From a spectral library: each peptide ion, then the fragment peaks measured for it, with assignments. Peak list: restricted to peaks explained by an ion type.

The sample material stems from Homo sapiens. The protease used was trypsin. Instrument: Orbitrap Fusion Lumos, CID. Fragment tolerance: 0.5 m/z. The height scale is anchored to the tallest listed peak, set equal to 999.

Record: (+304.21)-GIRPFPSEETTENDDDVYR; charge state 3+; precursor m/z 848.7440
437.25 : 492 (y3)
552.36 : 468 (y4)
553.17 : 173 (y4 13C)
631.47 : 84 (b3)
659.35 : 157 (b9^2+)
667.26 : 377 (y5)
668.24 : 169 (y5 13C)
782.30 : 70 (y6)
815.93 : 321 (b12-H2O^2+)
825.23 : 191 (b12^2+)
842.87 : 306 (parent-H2O^3+)
875.47 : 128 (b5)
879.29 : 68 (y7-NH3)
882.20 : 84 (b13^2+)
896.30 : 94 (y7)
939.78 : 727 (b14^2+)
997.15 : 829 (b15^2+)
1035.89 : 203 (y17^2+)
1054.75 : 999 (b16^2+)
1104.29 : 288 (b17^2+)
1126.37 : 100 (y9)
1127.42 : 78 (y9 13C)
1171.56 : 113 (b8-NH3)
1185.75 : 157 (b18^2+)
1227.44 : 77 (y10)
1356.48 : 80 (y11)
Assignment confidence: confident

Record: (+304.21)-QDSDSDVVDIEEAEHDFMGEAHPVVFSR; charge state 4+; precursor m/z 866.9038
508.26 : 136 (y4)
548.24 : 194 (b2)
549.40 : 95 (b2 13C)
704.37 : 999 (y6)
750.30 : 147 (b4)
815.03 : 202 (y14^2+)
879.56 : 123 (y15^2+)
952.37 : 469 (b6)
953.42 : 294 (b6 13C)
1043.84 : 205 (y18^2+)
1051.47 : 256 (b7)
1052.39 : 138 (b7 13C)
1098.55 : 104 (y10)
1100.75 : 169 (y19^2+)
1118.75 : 130 (b17^2+)
1150.47 : 204 (b8)
1151.41 : 95 (b8 13C)
1158.32 : 374 (y20^2+)
1265.57 : 167 (b9)
1312.88 : 740 (b21^2+)
Assignment confidence: confident